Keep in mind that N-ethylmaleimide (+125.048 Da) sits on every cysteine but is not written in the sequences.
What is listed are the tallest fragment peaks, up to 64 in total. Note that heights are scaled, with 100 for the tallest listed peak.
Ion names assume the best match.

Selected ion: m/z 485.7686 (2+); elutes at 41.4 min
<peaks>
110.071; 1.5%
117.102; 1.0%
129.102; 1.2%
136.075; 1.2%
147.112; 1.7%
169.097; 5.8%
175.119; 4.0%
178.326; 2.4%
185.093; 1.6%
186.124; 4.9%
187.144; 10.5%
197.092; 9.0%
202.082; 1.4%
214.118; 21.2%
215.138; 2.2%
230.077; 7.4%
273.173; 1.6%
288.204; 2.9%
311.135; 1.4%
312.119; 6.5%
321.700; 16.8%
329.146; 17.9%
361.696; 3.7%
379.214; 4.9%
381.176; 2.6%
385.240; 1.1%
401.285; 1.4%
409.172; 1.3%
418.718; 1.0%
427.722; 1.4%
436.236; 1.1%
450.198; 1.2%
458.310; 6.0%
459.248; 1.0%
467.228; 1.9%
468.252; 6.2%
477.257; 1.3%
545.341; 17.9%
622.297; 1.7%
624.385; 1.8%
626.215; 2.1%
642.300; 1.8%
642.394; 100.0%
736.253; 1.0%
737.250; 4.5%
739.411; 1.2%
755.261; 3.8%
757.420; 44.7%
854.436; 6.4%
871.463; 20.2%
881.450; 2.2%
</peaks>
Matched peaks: y1 175.119, y2 288.204, y3 401.285, y4 458.310, y5 545.341, y5++ 273.173, y6 642.394, y6++ 321.700, y7 757.420, y7++ 379.214, y8 871.463, y8++ 436.236, b2 214.118, b3 329.146, y6-H2O 624.385, y7-H2O 739.411, y8-NH3 854.436, y8-NH3++ 427.722, b2-NH3 197.092, b3-H2O 311.135, b3-NH3 312.119, b4-NH3 409.172, a2 186.124, precursor-NH3++ 477.257, internal-PS 185.093, internal-ND-CO 202.082, internal-ND 230.077
ID: VNDPSGLIR, probability 0.99
Mass error: -1.7 ppm
Explained intensity: 83%
Bonds covered: 8 of 8
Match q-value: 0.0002
Neutral mass: 969.523 Da
Order not fixed by the main ion series: none

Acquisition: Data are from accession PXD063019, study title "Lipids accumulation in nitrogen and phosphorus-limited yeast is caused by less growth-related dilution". The study's record names Yarrowia lipolytica and Rhodotorula toruloides. Conditions of this sample: strain: IFO0880; material: cells; method: label-free data-dependent acquisition, Orbitrap Fusion Lumos. Digestion: trypsin. MS2 fragmentation method: HCD.